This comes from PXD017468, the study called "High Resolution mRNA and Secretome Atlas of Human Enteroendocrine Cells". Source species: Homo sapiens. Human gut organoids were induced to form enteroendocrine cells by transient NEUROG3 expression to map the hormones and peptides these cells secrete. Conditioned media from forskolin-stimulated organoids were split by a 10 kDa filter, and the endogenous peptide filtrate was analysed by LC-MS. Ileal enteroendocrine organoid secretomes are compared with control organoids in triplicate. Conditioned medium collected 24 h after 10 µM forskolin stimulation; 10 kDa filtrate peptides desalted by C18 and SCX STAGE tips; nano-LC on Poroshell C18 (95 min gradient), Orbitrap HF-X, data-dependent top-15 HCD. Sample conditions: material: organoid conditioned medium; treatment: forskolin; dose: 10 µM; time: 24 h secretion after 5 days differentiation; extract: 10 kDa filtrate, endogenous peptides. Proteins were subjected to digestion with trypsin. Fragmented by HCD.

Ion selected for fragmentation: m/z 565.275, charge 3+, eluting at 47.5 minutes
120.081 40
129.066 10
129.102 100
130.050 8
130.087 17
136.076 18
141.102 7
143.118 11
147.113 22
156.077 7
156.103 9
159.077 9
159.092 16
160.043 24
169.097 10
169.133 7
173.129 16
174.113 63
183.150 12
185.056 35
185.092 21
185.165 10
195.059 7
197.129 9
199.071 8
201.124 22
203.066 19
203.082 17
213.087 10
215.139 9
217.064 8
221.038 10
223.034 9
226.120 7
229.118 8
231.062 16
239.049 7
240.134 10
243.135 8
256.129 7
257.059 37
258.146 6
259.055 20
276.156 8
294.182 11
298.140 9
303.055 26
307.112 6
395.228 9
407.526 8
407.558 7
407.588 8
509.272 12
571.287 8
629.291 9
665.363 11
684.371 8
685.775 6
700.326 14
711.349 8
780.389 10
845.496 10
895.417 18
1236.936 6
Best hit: DDIERAVDDGVNTFK, probability 0.99
PTMs: none | Molecular formula: C71H112N20O28 | Matched intensity: 33% | Cleavages seen: 10 of 14 | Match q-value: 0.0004 | From protein: T-complex protein 1 subunit theta (CCT8, P50990) | Position in protein: 386-400 | Protein's organism: Homo sapiens | Neutral mass: 1692.803 Da | Order not fixed by the main ion series: I3-R5, G10-V11
Interpreted peaks: 147.113 y1; 294.182 y2; 395.228 y3; 509.272 y4; 665.363 y6; 780.389 y7; 895.417 y8; 231.062 b2; 629.291 b5; 700.326 b6; 129.102 y1-18; 130.087 y1-17; 203.066 a2; 120.081 imm(F)